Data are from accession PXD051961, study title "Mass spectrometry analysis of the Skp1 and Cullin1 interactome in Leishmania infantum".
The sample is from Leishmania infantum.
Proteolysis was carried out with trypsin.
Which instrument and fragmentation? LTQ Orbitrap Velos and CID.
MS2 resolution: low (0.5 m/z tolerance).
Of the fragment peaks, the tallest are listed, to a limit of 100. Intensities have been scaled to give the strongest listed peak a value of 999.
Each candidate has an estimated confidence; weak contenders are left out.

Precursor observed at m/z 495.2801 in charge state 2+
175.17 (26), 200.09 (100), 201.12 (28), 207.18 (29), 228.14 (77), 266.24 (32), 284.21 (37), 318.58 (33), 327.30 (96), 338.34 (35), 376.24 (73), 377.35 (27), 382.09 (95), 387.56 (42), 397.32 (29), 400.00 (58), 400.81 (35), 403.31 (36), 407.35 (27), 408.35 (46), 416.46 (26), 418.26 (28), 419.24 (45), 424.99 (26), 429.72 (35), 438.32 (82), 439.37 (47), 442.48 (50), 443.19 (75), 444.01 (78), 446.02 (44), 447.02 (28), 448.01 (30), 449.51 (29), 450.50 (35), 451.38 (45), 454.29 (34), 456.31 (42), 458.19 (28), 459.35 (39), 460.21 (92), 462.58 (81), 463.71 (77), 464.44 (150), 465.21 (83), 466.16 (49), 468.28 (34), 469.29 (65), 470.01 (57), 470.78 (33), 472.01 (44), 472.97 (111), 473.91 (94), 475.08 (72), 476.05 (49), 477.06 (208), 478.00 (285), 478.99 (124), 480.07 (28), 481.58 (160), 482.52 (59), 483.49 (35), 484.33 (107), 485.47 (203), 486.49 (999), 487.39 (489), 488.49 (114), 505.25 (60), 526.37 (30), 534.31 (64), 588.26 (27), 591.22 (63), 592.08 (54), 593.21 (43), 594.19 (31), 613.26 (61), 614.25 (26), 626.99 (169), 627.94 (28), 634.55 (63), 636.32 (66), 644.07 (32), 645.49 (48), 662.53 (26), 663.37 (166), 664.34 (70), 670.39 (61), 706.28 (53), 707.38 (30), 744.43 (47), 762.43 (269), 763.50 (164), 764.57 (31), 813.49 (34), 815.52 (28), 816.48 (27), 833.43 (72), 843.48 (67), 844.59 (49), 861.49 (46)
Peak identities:
* 200.09 = a2
* 228.14 = b2
* 284.21 = y2
* 327.30 = b3
* 382.09 = y6^2
* 397.32 = y3
* 438.32 = b4-H2O or y7^2
* 456.31 = b4
* 486.49 = precursor-H2O^2
* 534.31 = y4
* 663.37 = y5
* 664.34 = y5+i
* 744.43 = y6-H2O
* 762.43 = y6
* 763.50 = y6+i
* 843.48 = b7
Plausible peptides:
#1 NLVEHIHK (99%)
Chemical formula: C44H72N14O12
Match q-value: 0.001
Neutral mass: 988.546 Da